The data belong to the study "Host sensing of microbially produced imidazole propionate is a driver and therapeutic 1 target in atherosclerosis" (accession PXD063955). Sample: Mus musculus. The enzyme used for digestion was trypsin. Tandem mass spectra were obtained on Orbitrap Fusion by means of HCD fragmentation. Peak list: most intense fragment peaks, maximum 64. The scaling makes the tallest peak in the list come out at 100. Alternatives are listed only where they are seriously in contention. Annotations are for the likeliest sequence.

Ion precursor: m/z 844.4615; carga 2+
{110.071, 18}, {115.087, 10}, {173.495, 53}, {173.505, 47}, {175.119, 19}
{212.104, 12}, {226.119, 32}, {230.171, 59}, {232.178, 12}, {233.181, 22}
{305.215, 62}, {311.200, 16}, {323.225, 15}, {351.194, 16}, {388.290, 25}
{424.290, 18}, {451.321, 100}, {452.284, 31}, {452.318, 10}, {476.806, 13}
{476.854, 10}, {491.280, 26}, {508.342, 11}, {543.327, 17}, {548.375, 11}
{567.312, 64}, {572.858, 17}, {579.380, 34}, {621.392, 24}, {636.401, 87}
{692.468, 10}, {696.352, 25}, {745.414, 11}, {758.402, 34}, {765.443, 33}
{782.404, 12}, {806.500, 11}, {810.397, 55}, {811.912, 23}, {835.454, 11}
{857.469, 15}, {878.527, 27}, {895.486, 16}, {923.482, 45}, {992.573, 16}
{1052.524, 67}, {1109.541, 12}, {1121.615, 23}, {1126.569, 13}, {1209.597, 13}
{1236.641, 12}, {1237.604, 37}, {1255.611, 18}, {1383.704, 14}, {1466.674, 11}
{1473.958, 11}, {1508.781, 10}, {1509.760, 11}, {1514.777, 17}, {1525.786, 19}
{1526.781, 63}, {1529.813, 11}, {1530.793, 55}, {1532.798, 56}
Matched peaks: y1 at 451.32, b2 at 567.31, intact tag at 305.22, y6 at 923.48, b9 at 1237.60, b4 at 765.44, b1 at 452.28, y8 at 1121.62, a1 at 424.29, y9 at 1236.64, p-H2O++ at 835.45
Peptide call: [+304.2071]-FDVVDGEGNK[+304.2071]
Confidence in the match: 90%
Modifications: a TMTpro tag on the N-terminus and a TMTpro tag on K10
Formula: C62[13C]14H120N14[15N]4O24
Organism: Mus musculus
Observed mass: 1686.908 Da